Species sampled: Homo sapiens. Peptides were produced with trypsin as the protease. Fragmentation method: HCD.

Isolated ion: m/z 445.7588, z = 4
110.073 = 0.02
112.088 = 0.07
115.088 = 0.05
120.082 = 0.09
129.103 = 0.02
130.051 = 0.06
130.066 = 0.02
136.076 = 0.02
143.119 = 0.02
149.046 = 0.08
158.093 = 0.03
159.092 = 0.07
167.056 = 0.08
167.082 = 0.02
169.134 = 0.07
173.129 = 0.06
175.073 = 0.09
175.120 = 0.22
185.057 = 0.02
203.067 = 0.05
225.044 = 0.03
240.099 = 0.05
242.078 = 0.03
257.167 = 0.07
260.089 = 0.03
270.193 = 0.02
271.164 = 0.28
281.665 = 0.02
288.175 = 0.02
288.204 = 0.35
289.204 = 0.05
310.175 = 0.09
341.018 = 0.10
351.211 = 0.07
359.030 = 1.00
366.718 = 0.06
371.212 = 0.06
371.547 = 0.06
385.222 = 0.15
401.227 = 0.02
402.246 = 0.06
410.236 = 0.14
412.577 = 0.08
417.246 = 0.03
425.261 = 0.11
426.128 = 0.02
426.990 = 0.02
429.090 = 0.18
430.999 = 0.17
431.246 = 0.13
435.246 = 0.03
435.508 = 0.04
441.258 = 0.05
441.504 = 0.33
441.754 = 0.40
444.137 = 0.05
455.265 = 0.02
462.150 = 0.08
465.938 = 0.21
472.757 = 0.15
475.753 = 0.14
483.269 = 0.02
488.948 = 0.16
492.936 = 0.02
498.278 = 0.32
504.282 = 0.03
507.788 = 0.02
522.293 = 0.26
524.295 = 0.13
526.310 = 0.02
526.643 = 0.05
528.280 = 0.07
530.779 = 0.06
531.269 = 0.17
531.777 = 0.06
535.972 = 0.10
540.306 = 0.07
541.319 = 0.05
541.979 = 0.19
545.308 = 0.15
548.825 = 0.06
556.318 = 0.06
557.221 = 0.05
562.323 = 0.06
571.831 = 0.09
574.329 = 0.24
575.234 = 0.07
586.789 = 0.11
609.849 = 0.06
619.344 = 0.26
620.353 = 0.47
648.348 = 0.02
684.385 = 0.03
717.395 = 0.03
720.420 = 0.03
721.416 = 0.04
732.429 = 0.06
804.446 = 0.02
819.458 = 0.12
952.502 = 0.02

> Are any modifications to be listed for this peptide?
No.

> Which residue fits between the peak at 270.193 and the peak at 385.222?
The distance between the peaks is 115.029, which fits the residue mass of aspartate (D), 115.027.

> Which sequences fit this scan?
RLDRPVVGWRQELR, probability 99%

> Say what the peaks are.
imm(R-NH3) (112.09), y1-NH3 (158.09), imm(W) (159.09), y1 (175.12), b2 (270.19), b4^2+ (271.16), y2 (288.20), y5^2+ (351.21), b3 (385.22), b10^3+ (412.58), y3 (417.25), y6-H2O^2+ (435.25), precursor-H2O^4+ (441.26), precursor-NH3^4+ (441.50), precursor-NH3^4+ isotope (441.75), b11^3+ (455.27), y11^3+ (465.94), y7^2+ (472.76), b12^3+ (498.28), y12^3+ (504.28), y8^2+ (522.29), b4-NH3 (524.30), y4-NH3 (528.28), b13^3+ (535.97), b9^2+ (540.31), b4 (541.32), y13^3+ (541.98), y4 (545.31), y9^2+ (571.83), b10-NH3^2+ (609.85), y10^2+ (620.35), y5-NH3 (684.39), b6-NH3 (720.42)

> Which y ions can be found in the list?
y1, y2, y3, y4, y5, y7, y8, y9, y10, y11, y12 and y13.

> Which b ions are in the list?
b2, b3, b4, b9, b10, b11, b12 and b13.

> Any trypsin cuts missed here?
Total missed: 2 (after R1 and R10).

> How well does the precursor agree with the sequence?
The mass error is +2.5 ppm, as the calculated m/z is 445.7577.